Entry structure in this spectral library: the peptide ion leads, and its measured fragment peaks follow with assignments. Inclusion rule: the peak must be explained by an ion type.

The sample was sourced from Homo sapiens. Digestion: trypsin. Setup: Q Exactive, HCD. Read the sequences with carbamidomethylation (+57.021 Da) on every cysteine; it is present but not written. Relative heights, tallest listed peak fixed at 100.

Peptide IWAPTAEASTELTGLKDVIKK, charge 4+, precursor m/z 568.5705
102.06	78 Imm-E
129.10	100 y1-H2O
130.09	24 y1-NH3
147.11	50 y1
159.09	14 Imm-W
171.11	13 internal GL
173.09	19 internal TA
189.09	13 internal ST
199.11	15 internal PT
201.09	30 internal AE
231.10	14 internal TE
244.17	22 y6+++
252.13	29 internal APT-H2O
270.14	25 internal APT
272.18	29 a2
275.21	38 y2
300.17	48 b2
371.21	42 b3
399.19	24 internal PTAE
470.23	14 internal PTAEA
487.36	14 y4
501.32	18 y9++
551.30	36 b5-H2O
557.86	31 y10++
602.39	15 y5
622.34	14 b6-H2O
622.39	38 y11++
640.34	56 b6
663.90	13 y12-H2O++
672.91	47 y12++
707.42	13 y13-H2O++
716.42	100 y13++
730.48	17 y6
742.94	12 y14-H2O++
751.94	67 y14++
769.39	32 b7
807.46	18 y15-H2O++
816.46	21 y15++
851.98	13 y16++
900.59	38 y8
1001.63	47 y9
1114.72	19 y10
Posterior probability: 99%

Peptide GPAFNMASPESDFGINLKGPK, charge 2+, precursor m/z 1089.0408
120.08	5 Imm-F
127.09	5 a2
129.10	7 y1-H2O
155.08	9 b2
226.12	15 b3
244.17	4 y2
246.09	3 internal NM
262.12	5 internal FN
301.19	19 y3
317.13	3 internal NMA
345.19	12 a4
373.19	5 b4
393.16	3 internal FNM
429.28	10 y4
470.20	19 b5-NH3
487.23	6 b5
542.36	6 y5
601.24	17 b6-NH3
618.27	7 b6
656.41	14 y6
672.28	14 b7-NH3
689.31	6 b7
701.37	4 y13++
744.89	4 y14++
758.33	6 b8-H2O
759.31	8 b8-NH3
776.34	9 b8
826.51	9 y8
902.95	4 y17++
973.58	22 y9
976.48	4 y18++
1080.03	7 p-H2O++
1080.52	10 p-NH3++
1175.64	14 y11
1304.68	5 y12
1383.73	5 y13-H2O
1384.72	5 y13-NH3
1401.74	100 y13
1470.76	4 y14-H2O
1488.77	55 y14
1541.79	4 y15-H2O
1559.80	36 y15
1690.84	14 y16
1804.89	10 y17
Posterior probability: 99%